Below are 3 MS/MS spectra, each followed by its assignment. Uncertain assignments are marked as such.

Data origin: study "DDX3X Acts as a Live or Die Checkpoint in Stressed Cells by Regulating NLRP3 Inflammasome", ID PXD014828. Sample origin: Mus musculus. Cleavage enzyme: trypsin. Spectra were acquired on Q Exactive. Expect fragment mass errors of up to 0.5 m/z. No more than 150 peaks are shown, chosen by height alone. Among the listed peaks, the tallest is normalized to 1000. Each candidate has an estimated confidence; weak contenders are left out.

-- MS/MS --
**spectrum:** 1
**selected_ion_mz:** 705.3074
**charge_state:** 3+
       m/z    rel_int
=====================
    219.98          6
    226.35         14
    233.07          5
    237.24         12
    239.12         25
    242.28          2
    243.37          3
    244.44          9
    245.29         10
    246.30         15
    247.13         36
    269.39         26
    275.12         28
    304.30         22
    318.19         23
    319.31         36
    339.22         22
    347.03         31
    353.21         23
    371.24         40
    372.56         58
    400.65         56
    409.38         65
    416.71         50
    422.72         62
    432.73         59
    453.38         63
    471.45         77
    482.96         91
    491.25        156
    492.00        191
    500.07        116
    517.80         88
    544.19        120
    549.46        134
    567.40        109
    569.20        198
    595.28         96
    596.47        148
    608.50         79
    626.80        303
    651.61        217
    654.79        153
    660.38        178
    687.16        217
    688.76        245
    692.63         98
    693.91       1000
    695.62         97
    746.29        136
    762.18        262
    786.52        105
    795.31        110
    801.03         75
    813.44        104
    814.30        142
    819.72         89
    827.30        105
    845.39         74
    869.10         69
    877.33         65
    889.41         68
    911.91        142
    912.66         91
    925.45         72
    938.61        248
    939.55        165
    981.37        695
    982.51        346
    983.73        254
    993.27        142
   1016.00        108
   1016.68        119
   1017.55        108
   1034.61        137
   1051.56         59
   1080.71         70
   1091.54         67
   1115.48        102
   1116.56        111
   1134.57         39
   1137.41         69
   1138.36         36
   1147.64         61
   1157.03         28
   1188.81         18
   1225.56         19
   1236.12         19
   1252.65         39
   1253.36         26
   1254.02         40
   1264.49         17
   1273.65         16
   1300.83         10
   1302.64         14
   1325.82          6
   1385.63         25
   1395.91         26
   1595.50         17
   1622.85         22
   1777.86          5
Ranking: unknown

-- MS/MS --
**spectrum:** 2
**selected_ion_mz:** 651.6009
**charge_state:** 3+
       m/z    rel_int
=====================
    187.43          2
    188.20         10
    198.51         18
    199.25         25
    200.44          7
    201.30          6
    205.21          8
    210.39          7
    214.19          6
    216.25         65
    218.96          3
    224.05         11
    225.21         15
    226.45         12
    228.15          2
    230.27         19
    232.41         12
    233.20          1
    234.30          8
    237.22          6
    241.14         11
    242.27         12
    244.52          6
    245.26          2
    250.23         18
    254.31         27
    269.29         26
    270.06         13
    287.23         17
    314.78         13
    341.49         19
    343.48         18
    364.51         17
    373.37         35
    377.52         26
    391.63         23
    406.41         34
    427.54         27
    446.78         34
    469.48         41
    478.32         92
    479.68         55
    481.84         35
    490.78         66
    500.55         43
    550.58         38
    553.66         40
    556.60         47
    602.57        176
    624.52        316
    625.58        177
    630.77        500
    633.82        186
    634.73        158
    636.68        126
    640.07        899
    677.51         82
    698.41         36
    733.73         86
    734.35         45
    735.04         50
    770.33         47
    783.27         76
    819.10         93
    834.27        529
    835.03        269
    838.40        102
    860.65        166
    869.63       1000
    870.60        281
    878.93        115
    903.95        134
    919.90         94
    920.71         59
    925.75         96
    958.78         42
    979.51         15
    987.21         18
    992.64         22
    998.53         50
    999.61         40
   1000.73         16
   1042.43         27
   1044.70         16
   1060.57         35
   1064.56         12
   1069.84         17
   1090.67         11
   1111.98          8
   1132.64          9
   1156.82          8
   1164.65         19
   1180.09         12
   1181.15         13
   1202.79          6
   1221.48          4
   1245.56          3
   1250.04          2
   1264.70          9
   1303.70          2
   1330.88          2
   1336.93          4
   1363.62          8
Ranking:
- NTATVLDSDGSYFM[Oxidation]YSK + a calcium ion in place of two protons (+37.947 Da) (site open), 0.90
Matched peaks:
ion	m/z
b9++	478.32
y8-H2O++	490.78
y11++	677.51
y12++	733.73
y13++	783.27
y14++	834.27
b15++ or y15-H2O++	860.65
y15++	869.63
b16++	903.95
y16++	919.90
y8+	998.53
y8+ isotope	999.61

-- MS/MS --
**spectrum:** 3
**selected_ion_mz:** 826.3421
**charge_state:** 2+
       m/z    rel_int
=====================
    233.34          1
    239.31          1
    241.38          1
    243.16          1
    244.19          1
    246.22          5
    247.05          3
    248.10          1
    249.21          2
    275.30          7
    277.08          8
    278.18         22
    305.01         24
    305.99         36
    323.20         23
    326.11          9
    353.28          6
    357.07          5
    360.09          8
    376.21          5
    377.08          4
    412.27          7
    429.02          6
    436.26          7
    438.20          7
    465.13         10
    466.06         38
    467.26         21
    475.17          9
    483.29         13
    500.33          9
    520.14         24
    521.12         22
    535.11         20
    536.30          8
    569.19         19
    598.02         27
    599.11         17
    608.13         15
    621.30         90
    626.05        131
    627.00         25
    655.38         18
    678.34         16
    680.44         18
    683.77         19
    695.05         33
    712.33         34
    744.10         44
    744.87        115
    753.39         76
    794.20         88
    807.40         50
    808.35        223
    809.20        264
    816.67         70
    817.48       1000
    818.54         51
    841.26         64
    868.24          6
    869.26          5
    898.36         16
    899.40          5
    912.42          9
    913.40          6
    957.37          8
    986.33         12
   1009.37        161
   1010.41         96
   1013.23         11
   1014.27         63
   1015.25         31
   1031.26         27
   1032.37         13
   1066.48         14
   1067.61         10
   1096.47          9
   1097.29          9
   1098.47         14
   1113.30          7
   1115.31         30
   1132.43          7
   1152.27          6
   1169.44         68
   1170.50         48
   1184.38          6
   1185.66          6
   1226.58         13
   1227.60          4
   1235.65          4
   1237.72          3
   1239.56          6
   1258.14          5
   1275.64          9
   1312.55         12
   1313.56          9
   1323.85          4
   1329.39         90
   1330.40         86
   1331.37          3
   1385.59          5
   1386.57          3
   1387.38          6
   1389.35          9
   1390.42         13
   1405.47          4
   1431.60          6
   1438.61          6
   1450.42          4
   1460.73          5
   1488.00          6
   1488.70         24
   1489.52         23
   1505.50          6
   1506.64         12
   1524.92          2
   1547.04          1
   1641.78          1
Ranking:
- QH[Carbamidomethyl]C[Carbamidomethyl]C[Carbamidomethyl]PAGYTC[Carbamidomethyl]NVK, 0.70
Matched peaks:
ion	m/z
b2-H2O+	305.01
b2-NH3+	305.99
b2+	323.20
b3-NH3+	466.06
y4+	520.14
y5+	621.30
b4-NH3+	626.05
b4-NH3+ isotope	627.00
b6-NH3+	794.20
prec-H2O++	817.48
y7+	841.26
y9+	1009.37
y9+ isotope	1010.41
b8-NH3+	1014.27
b8-NH3+ isotope	1015.25
b8+	1031.26
b8+ isotope	1032.37
b9-NH3+	1115.31
y10+	1169.44
y10+ isotope	1170.50
y11+	1329.39
y11+ isotope	1330.40